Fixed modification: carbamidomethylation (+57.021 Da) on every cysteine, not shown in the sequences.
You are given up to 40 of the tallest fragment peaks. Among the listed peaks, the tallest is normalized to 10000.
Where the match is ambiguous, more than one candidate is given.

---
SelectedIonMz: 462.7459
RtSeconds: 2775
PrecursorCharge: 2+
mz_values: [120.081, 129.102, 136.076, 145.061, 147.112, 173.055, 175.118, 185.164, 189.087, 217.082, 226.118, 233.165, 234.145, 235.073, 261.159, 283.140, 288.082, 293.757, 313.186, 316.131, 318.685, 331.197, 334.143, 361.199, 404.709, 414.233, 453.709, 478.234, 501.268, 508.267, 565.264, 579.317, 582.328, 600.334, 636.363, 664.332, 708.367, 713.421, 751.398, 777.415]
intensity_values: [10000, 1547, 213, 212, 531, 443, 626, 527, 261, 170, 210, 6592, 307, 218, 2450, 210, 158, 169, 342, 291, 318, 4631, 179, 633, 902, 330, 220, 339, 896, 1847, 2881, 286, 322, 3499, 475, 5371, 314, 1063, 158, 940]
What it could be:
1) FLVSM(ox)PSK, 99%
Elemental formula: C42H69N9O12S
Intensity explained: 83%
Species: Homo sapiens
Measured neutral mass: 923.477 Da
Order not fixed by the main ion series: none
Identified fragments:
- 120.081: immonium F
- 129.102: y1-H2O
- 147.112: y1
- 233.165: a2
- 234.145: y2
- 235.073: internal-SM(ox)
- 261.159: b2
- 313.186: y3-H2O
- 316.131: internal-VSM(ox)-H2O
- 331.197: y3
- 334.143: internal-VSM(ox)
- 414.233: y4-CH4SO
- 478.234: y4
- 501.268: y5-CH4SO
- 565.264: y5
- 600.334: y6-CH4SO
- 664.332: y6
- 713.421: y7-CH4SO
- 777.415: y7

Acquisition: The sample is from Homo sapiens. The digestion used trypsin. Fragmented by HCD.